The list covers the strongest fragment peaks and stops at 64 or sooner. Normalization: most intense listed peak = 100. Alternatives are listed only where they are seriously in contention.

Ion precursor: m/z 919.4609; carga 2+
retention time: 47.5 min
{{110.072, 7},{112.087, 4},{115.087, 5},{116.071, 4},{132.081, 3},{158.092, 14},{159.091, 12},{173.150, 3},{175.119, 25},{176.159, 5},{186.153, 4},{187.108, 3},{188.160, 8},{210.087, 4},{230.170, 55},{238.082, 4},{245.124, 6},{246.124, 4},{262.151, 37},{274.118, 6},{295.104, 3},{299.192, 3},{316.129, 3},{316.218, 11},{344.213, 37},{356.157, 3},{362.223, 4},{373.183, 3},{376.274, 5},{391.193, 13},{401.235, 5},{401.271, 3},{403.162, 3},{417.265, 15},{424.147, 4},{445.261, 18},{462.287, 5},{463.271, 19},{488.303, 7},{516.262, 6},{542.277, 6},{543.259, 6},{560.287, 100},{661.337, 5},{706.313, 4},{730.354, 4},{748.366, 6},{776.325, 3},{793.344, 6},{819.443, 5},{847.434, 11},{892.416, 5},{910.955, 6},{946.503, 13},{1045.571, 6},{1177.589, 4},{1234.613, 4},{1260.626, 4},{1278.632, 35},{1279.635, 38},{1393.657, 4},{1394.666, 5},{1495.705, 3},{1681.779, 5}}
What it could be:
1. [TMT6plex]-NTDTSVVVSWEESR (confident, 99%)
Molecular formula: C75[13C]4H125N20[15N]O29
Calculated monoisotopic mass: 1836.9057 Da
Mass error: +0.9 ppm
Share of listed intensity explained: 81%
Protein: Myomesin-1 (Myom1, Q62234)
Species: Mus musculus
Precursor neutral mass: 1836.907 Da
Ions assigned:
560.287	b3
230.170	intact tag
1279.635	y11+i
262.151	y2
344.213	b1
1278.632	y11
175.119	y1
445.261	b2
417.265	a2
158.092	y1-NH3
391.193	y3
946.503	b7
159.091	Imm-W
316.218	a1
847.434	b6
910.955	parent-NH3(2+)
543.259	b3-NH3
274.118	SW internal
748.366	b5
542.277	b3-H2O
245.124	y2-NH3
1045.571	b8
793.344	y6
892.416	y7
819.443	a6
1394.666	y12+i
661.337	b4
1260.626	y11-H2O
112.087	Imm-R-NH3
730.354	b5-H2O
1177.589	y10
1393.657	y12
706.313	y5
246.124	SW-CO internal
403.162	SWE internal
316.129	WE internal
776.325	y6-NH3
187.108	SV internal
373.183	y3-H2O

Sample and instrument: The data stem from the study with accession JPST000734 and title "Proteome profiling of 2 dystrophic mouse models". Organism: Mus musculus. Conditions of this sample: strain: C57BL/6 background; material: tibialis anterior muscle; health: mixed: healthy and Duchenne muscular dystrophy models; time: 16 weeks of age; multiplexed genotypes: wild type, mdx, mdx52 (3 mice each); fraction: IEF fraction 07. Enzymatic digestion was performed using trypsin. Instrument used: Q Exactive. Fragmentation used: HCD.